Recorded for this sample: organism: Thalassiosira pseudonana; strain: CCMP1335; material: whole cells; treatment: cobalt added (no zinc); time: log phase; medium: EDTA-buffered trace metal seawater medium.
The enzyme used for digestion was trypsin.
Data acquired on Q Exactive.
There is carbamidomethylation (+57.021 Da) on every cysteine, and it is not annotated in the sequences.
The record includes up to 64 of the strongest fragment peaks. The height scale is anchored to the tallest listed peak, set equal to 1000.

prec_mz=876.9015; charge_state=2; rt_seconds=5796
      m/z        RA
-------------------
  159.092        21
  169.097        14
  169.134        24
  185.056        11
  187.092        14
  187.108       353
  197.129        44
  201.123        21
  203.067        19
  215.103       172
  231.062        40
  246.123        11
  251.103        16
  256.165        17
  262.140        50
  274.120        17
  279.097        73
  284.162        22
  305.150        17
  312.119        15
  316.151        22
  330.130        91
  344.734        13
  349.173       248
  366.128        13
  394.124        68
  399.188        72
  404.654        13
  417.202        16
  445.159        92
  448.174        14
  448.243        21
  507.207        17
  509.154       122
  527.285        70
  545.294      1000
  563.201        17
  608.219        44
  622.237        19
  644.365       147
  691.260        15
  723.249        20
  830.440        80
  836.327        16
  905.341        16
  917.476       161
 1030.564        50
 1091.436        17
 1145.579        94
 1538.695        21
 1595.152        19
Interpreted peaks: y5 545.294, a2 187.108, y3 349.173, b2 215.103, y8 917.476, y6 644.365, internal DDYD 509.154, y10 1145.579, b4 445.159, b3 330.130, y7 830.440, internal DY 279.097, internal PVSD 399.188, y5-H2O 527.285, internal DDY 394.124, y2 262.140, y9 1030.564, b5 608.219, internal VP 197.129, internal DD 231.062, internal VP-CO 169.134, internal DLS 316.151, internal PVS 284.162, y4 448.243, y13 1538.695, imm(W) 159.092, internal LS 201.123, b6 723.249, internal SD 203.067, internal SW 274.120, b9-H2O 1091.436, internal DYDL 507.207, internal DY-CO 251.103, b7 836.327, b3-H2O 312.119, internal SW-CO 246.123, internal SD-H2O 185.056
Call: DVDDYDLSWVPVSDK
Assignment confidence: 99%
Calculated monoisotopic mass: 1751.7890 Da
Precursor mass error: -0.3 ppm
Bonds covered: 12 of 14
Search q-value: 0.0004
Protein match: DUF7495 domain-containing protein (THAPS_23556, B5YNI6)
Residues whose order the peaks leave open: D1-V2, D14-K15